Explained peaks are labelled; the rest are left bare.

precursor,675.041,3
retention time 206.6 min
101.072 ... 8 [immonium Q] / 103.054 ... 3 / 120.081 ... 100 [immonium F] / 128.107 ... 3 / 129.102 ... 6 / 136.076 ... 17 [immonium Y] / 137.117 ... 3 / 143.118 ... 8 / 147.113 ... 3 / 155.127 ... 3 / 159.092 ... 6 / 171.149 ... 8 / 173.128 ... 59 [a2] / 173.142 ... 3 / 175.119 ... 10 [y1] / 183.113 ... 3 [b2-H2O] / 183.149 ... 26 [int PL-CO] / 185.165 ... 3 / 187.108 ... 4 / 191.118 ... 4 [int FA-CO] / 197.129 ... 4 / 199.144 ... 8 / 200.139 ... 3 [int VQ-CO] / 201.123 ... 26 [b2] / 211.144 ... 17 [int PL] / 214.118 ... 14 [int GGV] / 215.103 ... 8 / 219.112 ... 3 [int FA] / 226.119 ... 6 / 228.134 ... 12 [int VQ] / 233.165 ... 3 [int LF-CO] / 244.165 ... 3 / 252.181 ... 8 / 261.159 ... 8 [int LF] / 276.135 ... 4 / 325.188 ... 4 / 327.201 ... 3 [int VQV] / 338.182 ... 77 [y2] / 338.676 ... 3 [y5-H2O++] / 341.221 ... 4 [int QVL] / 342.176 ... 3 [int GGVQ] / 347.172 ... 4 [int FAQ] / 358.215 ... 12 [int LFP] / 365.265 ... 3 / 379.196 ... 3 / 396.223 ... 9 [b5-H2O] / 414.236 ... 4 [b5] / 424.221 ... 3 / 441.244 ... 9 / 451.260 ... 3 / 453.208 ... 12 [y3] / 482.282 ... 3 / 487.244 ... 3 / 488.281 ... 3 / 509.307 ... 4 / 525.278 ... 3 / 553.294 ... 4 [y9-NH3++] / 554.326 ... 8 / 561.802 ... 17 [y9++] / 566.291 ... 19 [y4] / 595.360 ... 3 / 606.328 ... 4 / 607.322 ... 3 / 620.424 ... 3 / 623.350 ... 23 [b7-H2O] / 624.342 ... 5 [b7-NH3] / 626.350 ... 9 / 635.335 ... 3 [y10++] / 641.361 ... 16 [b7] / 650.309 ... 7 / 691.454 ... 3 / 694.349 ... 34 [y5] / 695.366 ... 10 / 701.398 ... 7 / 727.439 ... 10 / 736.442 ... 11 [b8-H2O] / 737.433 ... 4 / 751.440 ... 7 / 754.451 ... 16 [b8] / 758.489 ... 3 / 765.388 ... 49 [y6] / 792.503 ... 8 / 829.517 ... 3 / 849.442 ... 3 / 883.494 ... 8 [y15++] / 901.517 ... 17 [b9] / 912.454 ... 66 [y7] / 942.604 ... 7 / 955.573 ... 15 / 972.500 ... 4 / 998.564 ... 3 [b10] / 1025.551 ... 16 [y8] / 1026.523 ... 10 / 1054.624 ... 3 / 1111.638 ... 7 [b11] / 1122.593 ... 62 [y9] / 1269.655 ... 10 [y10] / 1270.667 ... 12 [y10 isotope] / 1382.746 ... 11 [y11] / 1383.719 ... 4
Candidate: SIGGVQVLFPLFAQLDYR [99%]
Elemental formula: C96H147N23O25
Calculated monoisotopic mass: 2022.0938 Da
Bonds covered: 14 of 17
Measured neutral mass: 2022.101 Da

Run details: The sample comes from Homo sapiens. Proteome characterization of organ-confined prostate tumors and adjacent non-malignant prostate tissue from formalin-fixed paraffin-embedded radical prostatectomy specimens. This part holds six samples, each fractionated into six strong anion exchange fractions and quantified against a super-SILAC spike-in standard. Experimental condition: material: prostate tissue, FFPE radical prostatectomy; extract: whole cell protein extract, FASP digest; method: super-SILAC spike-in, SAX fractionation, Q Exactive. How were the ions fragmented? By HCD.